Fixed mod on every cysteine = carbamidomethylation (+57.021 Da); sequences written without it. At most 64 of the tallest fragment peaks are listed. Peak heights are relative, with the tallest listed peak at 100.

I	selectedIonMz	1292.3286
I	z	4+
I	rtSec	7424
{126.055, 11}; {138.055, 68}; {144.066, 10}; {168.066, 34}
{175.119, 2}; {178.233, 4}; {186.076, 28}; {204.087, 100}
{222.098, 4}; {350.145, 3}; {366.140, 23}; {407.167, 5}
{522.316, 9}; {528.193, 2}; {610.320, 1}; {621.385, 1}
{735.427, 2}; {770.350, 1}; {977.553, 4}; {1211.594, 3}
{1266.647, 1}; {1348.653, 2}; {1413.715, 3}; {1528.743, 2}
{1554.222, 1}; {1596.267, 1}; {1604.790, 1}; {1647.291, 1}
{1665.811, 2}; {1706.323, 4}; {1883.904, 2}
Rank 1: INGTQICPNDLVAFHDFSSDLENVPHLR carrying about 1956 Da of N-glycan of unsettled composition, taking the precursor as the M+2 isotope peak - highly likely, 90%
Measured neutral mass: 5165.285 Da
Fragment annotation: 138.06 = HexNAc fragment oxonium, 144.07 = HexNAc fragment oxonium, 168.07 = HexNAc-2H2O oxonium, 175.12 = y(1), 186.08 = HexNAc-H2O oxonium, 204.09 = HexNAc oxonium, 366.14 = HexHexNAc oxonium, 522.32 = y(4), 528.19 = Hex2HexNAc oxonium, 610.32 = b(6)-NH3, 621.39 = y(5), 735.43 = y(6), 770.35 = b(7)-NH3, 977.55 = y(8), 1211.59 = y(21)²⁺, 1266.65 = y(11), 1413.72 = y(12), 1528.74 = y(13), 1604.79 = Y0²⁺, 1665.81 = y(14), 1706.32 = Y1²⁺, 1883.90 = y(16)

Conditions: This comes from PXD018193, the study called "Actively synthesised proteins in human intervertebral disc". organism=Homo sapiens. Recorded for this sample: material: annulus fibrosus; clinical group: adolescent idiopathic scoliosis (young, non-degenerated); treatment: ex vivo explant culture with heavy arginine and lysine in hypoxia (1% oxygen); time: 7 days; medium: arginine- and lysine-free alpha-MEM with 10% dialysed FBS, Arg6 and Lys4. Cleavage enzyme: trypsin. Recorded with HCD fragmentation (instrument: Orbitrap Fusion Lumos).